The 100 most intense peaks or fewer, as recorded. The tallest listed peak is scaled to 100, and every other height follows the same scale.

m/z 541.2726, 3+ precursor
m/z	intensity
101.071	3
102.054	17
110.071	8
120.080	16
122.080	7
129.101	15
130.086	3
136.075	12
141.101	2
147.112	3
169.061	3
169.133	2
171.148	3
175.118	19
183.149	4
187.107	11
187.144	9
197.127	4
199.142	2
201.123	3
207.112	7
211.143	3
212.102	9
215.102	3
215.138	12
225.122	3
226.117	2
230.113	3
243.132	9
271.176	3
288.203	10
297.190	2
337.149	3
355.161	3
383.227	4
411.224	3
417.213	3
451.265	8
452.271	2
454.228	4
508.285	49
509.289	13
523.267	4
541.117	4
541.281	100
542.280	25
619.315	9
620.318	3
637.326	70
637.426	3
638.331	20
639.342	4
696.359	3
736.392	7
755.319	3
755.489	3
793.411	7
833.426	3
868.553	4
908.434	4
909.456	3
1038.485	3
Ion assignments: 175.118 (y1), 288.203 (y2), 451.265 (y3), 508.285 (y4), 637.326 (y5), 736.392 (y6), 793.411 (y7), 908.434 (y8), 230.113 (b3), 271.176 (y2-17), 619.315 (y5-18), 212.102 (b3-18), 454.228 (b5-18), 696.359 (b7-18), 101.071 (a2), 187.144 (TI-28 internal), 197.127 (TI-18 internal), 215.138 (TI internal), 225.122 (IE-18 internal), 243.132 (IE internal), 102.054 (imm E), 136.075 (imm Y), 452.271 (y3+i), 509.289 (y4+i), 620.318 (y5-18+i), 638.331 (y5+i)
Proposed peptide: GATIELEDGVEGYIR
How sure: 99%
Other candidates: none close
Calculated mass: 1620.7995 Da | Error: -2.2 ppm | Backbone bonds with an ion: 9 of 14 | Protein's organism: Vibrio cholerae | Neutral mass: 1620.796 Da | Stretches of unproven order: G1-T3, I4-E7

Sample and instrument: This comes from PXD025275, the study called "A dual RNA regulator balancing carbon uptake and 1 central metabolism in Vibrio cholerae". Taxonomy: Vibrio cholerae O1 biovar El Tor str. N16961. Experimental condition: material: cell lysate immunoprecipitate; genotype: wild type with SPA-tagged vcdP over-expression plasmid; treatment: anti-FLAG pull-down; medium: LB; time: mid-log phase. The proteins underwent trypsin digestion. Instrument: Q Exactive Plus, HCD.